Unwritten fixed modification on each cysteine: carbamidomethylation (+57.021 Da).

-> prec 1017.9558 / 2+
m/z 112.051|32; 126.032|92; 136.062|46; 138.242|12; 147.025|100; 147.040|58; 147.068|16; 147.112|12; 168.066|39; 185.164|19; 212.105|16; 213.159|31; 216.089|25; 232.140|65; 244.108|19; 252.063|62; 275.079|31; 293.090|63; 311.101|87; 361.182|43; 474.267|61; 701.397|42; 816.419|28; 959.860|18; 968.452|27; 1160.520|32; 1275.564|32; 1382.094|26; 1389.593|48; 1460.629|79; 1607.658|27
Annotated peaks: 232.140 is y2 +GR | 361.182 is y3 +E | 474.267 is y4 +L | 701.397 is y7 +GGI | 816.419 is y8 +D | 1160.520 is y11 +NDD | 1275.564 is y12 +D | 1389.593 is y13 +N | 1460.629 is y14 +A | 1607.658 is y15 +M[Oxidation] | 213.159 is b2 +VI | 185.164 is a2
Suggested sequence: VISQM[Oxidation]ANDNDDDGGILEGR
Estimated probability: 0.99
Intensity explained: 39%
Protein match: Transglutaminase-like domain-containing protein (A0A913YA68)
Residues: 302-320
Taxon: Exaiptasia diaphana
Order not shown by the fragments: V1-I2, S3-Q4, N9-D11, G13-I15, G18-R19

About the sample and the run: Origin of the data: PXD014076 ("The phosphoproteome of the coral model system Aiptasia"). Biological source: Exaiptasia diaphana. Urea lysis, FASP trypsin/Lys-C digestion, high pH reversed-phase fractionation, TiO2 phosphopeptide enrichment, nanoLC on C18 with Q Exactive HF (DDA) or Orbitrap Fusion Lumos (DIA). Conditions of this sample: material: whole anemones; extract: TiO2 phosphopeptide enrichment after high pH fractionation. The enzyme used for digestion was trypsin. Multiply charged fragments may be listed at their singly charged m/z, since the data were charge-deconvoluted.